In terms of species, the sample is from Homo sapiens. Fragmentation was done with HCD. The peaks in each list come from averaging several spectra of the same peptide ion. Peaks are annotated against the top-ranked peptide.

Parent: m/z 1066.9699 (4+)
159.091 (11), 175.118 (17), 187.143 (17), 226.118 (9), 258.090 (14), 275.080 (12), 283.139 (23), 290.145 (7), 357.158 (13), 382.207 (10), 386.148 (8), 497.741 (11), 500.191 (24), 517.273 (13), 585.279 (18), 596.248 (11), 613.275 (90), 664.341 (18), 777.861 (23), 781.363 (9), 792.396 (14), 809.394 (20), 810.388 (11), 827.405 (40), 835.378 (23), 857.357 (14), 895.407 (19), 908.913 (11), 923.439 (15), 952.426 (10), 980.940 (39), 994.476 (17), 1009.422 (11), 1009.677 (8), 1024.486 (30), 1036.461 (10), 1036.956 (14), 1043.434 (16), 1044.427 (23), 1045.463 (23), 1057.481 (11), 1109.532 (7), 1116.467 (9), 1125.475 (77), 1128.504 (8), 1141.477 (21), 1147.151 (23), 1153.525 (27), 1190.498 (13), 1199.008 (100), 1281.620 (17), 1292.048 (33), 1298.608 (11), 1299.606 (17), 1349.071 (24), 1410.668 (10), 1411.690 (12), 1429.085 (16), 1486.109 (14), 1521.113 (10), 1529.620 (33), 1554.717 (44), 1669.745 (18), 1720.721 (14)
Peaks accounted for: 159.091 is imm. W, 175.118 is y1+, 187.143 is a2+, 226.118 is int PGA, 283.139 is int PAN, 290.145 is y2+, 382.207 is int PANV, 386.148 is int PGAC[+57.0215], 500.191 is int PGAC[+57.0215]N, 517.273 is y4+, 613.275 is int PGAC[+57.0215]NI, 664.341 is y5+, 777.861 is y13++, 792.396 is y6+, 809.394 is b8-H2O+, 810.388 is b8-NH3+, 827.405 is b8+, 923.439 is y7+, 1024.486 is y8+, 1036.461 is y18-NH3++, 1036.956 is y18-NH3++ isotope, 1109.532 is b11+, 1116.467 is y19-NH3++, 1153.525 is y9+, 1281.620 is y10+, 1410.668 is y11+, 1411.690 is y11+ isotope, 1554.717 is y13+
Proposed sequence: TLPGAC[+57.0215]NIPANVSNC[+57.0215]NWFC[+57.0215]EGSFNGSEKETMQFLNDR [fairly high]
PTMs: carbamidomethylation on C6, carbamidomethylation on C15 and carbamidomethylation on C19; Elemental formula: C180H270N52O61S4; Matched intensity: 42%